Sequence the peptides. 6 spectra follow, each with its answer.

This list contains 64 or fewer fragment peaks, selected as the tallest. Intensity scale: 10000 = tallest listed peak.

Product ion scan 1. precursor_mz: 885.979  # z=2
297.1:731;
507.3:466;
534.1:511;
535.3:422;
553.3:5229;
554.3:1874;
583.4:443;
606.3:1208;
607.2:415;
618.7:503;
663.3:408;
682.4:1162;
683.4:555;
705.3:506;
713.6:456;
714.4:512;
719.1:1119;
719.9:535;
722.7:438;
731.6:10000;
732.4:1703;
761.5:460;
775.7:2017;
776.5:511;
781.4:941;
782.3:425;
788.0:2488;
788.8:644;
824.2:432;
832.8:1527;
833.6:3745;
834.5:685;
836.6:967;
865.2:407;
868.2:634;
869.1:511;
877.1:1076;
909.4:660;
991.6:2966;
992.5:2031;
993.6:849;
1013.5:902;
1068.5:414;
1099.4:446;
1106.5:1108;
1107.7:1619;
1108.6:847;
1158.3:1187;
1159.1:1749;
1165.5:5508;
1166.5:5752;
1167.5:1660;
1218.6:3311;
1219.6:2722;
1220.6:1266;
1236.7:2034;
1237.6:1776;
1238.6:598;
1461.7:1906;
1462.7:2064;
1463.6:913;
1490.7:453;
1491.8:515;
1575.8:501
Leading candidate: VPLPQAPTWVEPPSPR, confident, 99%
Elemental formula: C83H127N21O22 | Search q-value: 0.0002 | Species: Ceratopteris richardii
Peak assignments: {"507.3": "a5", "553.3": "y5", "554.3": "y5 13C", "583.4": "y10 2+", "606.3": "b6", "607.2": "b6 13C", "682.4": "y6", "683.4": "y6 13C", "731.6": "y13 2+", "781.4": "y7", "782.3": "y7 13C", "788.0": "y14 2+", "836.6": "y15 2+", "877.1": "prec-H2O 2+", "1068.5": "y9", "1165.5": "y10", "1218.6": "b11", "1236.7": "y11", "1237.6": "y11 13C", "1461.7": "y13", "1462.7": "y13 13C"}

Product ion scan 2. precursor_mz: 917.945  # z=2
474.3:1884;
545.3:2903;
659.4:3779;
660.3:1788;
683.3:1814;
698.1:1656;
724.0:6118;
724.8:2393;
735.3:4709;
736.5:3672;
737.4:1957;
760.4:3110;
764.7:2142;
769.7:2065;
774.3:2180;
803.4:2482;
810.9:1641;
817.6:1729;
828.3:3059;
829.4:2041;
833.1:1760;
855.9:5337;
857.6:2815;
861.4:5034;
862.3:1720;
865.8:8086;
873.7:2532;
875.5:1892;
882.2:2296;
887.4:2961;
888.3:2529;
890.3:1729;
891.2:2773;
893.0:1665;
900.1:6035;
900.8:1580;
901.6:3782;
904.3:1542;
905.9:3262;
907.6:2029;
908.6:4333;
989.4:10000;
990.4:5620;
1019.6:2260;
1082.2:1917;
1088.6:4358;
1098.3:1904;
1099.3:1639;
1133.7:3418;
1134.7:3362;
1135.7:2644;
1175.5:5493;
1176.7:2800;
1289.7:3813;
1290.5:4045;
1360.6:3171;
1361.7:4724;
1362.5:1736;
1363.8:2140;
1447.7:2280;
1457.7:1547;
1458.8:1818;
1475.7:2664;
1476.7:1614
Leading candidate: SGGWSANSVQTTNAWIR, confident, 99%
Elemental formula: C79H119N25O26 | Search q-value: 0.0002 | Species: Ceratopteris richardii
Peak assignments: {"474.3": "y3", "545.3": "y4", "659.4": "y5", "760.4": "y6", "817.6": "y14 2+", "828.3": "b9-H2O", "829.4": "b9-H2O 13C", "861.4": "y7", "862.3": "y7 13C", "908.6": "prec-H2O 2+", "989.4": "y8", "990.4": "y8 13C", "1088.6": "y9", "1175.5": "y10", "1176.7": "y10 13C", "1289.7": "y11", "1290.5": "b13", "1360.6": "y12", "1361.7": "b14", "1362.5": "b14 13C", "1447.7": "y13"}

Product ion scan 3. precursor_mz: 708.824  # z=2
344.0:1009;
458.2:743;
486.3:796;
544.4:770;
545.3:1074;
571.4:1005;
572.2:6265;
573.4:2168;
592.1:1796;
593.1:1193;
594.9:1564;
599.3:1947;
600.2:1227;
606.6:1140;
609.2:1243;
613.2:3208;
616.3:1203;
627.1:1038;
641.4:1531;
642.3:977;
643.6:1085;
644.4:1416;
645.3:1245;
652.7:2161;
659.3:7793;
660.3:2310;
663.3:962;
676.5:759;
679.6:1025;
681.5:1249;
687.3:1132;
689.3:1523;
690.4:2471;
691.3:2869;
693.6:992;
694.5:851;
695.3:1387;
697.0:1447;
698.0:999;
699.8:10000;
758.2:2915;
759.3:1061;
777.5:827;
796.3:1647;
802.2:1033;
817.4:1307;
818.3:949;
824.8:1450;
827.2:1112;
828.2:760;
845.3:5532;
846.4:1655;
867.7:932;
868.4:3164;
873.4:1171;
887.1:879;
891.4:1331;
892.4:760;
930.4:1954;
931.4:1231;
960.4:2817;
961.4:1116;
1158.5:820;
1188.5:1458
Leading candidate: IDDLDWSPDGQR, confident, 99%
Elemental formula: C60H89N17O23 | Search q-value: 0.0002 | Species: Ceratopteris richardii
Peak assignments: {"344.0": "b3", "458.2": "y4-NH3", "544.4": "a5", "572.2": "y5 or b5", "594.9": "y10 2+", "659.3": "y6", "660.3": "y6 13C", "699.8": "prec-H2O 2+", "758.2": "b6", "759.3": "b6 13C", "817.4": "a7", "845.3": "y7", "846.4": "y7 13C", "960.4": "y8", "961.4": "y8 13C", "1188.5": "y10"}

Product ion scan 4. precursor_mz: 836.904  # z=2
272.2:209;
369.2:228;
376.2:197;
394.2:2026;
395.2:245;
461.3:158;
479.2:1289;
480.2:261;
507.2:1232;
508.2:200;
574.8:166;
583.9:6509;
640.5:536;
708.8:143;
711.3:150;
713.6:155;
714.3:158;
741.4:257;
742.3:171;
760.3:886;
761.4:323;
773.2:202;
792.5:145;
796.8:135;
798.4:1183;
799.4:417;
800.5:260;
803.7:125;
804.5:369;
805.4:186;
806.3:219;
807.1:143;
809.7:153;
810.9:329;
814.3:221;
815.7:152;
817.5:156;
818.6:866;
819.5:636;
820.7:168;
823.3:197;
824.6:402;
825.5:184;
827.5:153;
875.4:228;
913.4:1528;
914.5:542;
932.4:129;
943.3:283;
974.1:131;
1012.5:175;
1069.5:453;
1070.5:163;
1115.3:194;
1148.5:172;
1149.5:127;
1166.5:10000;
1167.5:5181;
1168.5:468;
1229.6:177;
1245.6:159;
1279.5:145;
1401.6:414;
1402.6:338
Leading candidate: MDFIPGVDGPSEGVPR, confident, 99%
Elemental formula: C73H113N19O24S | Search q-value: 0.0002
Peak assignments: {"272.2": "y2", "394.2": "b3", "395.2": "b3 13C", "479.2": "a4", "507.2": "b4", "508.2": "b4 13C", "583.9": "y12 2+", "640.5": "y13 2+", "741.4": "y7", "760.3": "b7", "761.4": "b7 13C", "798.4": "y8", "799.4": "y8 13C", "875.4": "b8", "913.4": "y9", "932.4": "b9", "1069.5": "y11", "1070.5": "y11 13C", "1166.5": "y12", "1167.5": "y12 13C", "1401.6": "b14", "1402.6": "b14 13C"}

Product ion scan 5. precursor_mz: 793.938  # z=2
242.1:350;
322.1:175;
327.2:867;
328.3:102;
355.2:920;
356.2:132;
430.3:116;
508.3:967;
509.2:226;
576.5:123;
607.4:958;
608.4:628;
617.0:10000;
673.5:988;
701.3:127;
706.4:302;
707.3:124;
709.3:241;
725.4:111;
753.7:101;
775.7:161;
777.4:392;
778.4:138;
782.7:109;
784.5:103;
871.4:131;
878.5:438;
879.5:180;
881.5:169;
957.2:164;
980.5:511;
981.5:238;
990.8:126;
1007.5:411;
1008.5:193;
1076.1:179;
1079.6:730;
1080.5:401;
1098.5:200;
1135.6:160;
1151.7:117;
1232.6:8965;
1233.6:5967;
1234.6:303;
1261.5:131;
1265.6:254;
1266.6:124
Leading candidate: AGLIPQETAVVWFR, confident, 99%
Elemental formula: C75H115N19O19 | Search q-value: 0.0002 | Species: Ceratopteris richardii
Peak assignments: {"242.1": "b3", "322.1": "y2", "327.2": "a4", "355.2": "b4", "356.2": "b4 13C", "508.3": "y3", "509.2": "y3 13C", "607.4": "y4", "617.0": "y10 2+", "673.5": "y11 2+", "706.4": "y5", "707.3": "y5 13C", "709.3": "b7", "777.4": "y6", "778.4": "y6 13C", "878.5": "y7", "879.5": "y7 13C", "980.5": "b10", "981.5": "b10 13C", "1007.5": "y8", "1008.5": "y8 13C", "1079.6": "b11", "1080.5": "b11 13C", "1232.6": "y10", "1233.6": "y10 13C", "1265.6": "b12", "1266.6": "b12 13C"}

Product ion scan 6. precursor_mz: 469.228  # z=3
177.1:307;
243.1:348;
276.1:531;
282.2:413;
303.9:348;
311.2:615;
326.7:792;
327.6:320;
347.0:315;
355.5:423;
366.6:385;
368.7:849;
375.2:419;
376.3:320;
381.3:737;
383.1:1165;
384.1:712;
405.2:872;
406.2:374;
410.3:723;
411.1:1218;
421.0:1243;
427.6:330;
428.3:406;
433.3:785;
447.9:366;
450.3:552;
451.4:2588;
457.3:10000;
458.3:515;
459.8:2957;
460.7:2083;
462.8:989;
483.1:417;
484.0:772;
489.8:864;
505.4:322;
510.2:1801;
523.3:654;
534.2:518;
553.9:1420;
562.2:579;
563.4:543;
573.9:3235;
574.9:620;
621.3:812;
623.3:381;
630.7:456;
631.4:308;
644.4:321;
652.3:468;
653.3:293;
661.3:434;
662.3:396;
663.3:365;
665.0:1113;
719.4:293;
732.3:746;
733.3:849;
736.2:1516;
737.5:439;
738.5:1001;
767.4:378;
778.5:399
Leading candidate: EGLKLEDSEEEK, confident, 99%
Elemental formula: C58H96N14O26 | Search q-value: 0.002 | Species: Ceratopteris richardii
Peak assignments: {"276.1": "y2", "368.7": "y6 2+", "405.2": "y3", "411.1": "b4-NH3", "428.3": "b4", "489.8": "y8 2+", "534.2": "y4", "553.9": "y9 2+", "621.3": "y5", "736.2": "y6"}

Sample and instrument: Source organism: Ceratopteris richardii. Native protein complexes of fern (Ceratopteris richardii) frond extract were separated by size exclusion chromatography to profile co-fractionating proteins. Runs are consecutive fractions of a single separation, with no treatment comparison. The proteins underwent trypsin digestion. Note that the instrument was Orbitrap Fusion. The fragment scans are low resolution (about ±0.5 m/z).